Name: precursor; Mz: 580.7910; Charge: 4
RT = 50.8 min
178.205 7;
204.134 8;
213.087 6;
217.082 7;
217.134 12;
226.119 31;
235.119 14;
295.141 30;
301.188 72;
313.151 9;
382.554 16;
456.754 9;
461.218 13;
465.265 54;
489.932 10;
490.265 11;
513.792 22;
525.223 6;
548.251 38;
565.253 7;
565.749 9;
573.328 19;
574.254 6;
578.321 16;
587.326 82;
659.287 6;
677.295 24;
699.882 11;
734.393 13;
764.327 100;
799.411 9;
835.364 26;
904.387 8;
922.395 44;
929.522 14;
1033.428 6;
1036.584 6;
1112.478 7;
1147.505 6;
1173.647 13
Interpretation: HPLKPDIQPFPQSASESC[+57.0215]PGK
Confidence in the match: very high
Other contenders: none
Elemental formula: C102H158N28O32S
Calculated mass: 2319.1318 Da
Mass error: +1.3 ppm
Backbone bonds with an ion: 12 of 20
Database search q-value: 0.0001
Residues the ladder does not order: H1-P2, L3-Q8, P11-Q12, G20-K21
Fragment annotation:
- y2, 204.134
- internal PD, 213.087
- internal SE, 217.082
- internal QP, 226.119
- b2, 235.119
- internal PQS-H2O, 295.141
- y3, 301.188
- internal PQS, 313.151
- b8-NH3 2+, 456.754
- y4, 461.218
- b8 2+, 465.265
- b9 2+, 513.792
- y5, 548.251
- y11-H2O 2+, 565.253
- y11-NH3 2+, 565.749
- y11 2+, 574.254
- b10-H2O 2+, 578.321
- b10 2+, 587.326
- y6-H2O, 659.287
- y6, 677.295
- b12 2+, 699.882
- b13-H2O 2+, 734.393
- y7, 764.327
- y8, 835.364
- y9-H2O, 904.387
- y9, 922.395
- b8, 929.522
- y10-NH3, 1033.428
- y11, 1147.505
- b10, 1173.647

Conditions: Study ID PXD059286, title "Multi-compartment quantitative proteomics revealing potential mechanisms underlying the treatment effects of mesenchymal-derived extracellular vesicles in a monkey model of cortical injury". The sample under study is from Macaca mulatta. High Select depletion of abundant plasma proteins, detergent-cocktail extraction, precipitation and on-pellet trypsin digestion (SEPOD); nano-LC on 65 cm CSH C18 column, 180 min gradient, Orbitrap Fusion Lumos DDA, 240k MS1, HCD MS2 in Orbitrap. Sample conditions: material: depleted plasma; health: cortical injury of primary motor cortex; time: 14 days after injury (before second infusion). Proteins were proteolysed with trypsin. Acquired on Orbitrap Fusion Lumos with HCD.